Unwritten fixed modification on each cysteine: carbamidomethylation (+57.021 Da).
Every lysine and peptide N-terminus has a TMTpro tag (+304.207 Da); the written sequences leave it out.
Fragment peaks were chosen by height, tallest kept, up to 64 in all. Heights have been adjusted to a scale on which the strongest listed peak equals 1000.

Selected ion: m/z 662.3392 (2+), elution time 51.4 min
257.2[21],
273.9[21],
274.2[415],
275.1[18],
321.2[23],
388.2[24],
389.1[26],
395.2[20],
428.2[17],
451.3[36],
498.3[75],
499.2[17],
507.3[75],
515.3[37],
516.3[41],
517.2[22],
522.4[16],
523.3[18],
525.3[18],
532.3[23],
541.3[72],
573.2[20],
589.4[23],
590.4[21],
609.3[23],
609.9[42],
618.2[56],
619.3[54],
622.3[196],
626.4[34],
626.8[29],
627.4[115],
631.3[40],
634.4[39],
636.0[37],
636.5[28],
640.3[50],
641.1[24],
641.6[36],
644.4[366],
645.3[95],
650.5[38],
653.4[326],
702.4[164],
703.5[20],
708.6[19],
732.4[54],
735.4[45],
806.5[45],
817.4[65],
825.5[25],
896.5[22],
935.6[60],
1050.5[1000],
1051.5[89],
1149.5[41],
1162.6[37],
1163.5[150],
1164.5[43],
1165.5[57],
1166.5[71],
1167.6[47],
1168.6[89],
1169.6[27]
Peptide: SDDLAEDVR (0.99)
Chemical formula: C48[13C]7H91N13[15N]2O22
Intensity explained: 53%
Protein's organism: Streptomyces formicae
Neutral mass: 1322.664 Da
Order not shown by the fragments: S1-D2
Annotation: 257.2: y2-NH3, 274.2: y2, 389.1: y3, 507.3: b2, 589.4: y5, 622.3: b3, 653.4: prec-H2O^2, 702.4: y6, 703.5: y6 isotope, 735.4: b4, 806.5: b5, 817.4: y7, 935.6: b6, 1050.5: b7, 1051.5: b7 isotope, 1149.5: b8

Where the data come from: The sample material stems from Streptomyces formicae. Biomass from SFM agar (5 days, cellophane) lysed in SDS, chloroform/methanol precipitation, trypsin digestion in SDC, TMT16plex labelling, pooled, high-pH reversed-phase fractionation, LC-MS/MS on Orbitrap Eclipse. Protein digestion was performed with trypsin. Instrument: Orbitrap Eclipse; fragmentation: CID. Low-resolution MS/MS; allow 0.5 m/z on fragment masses.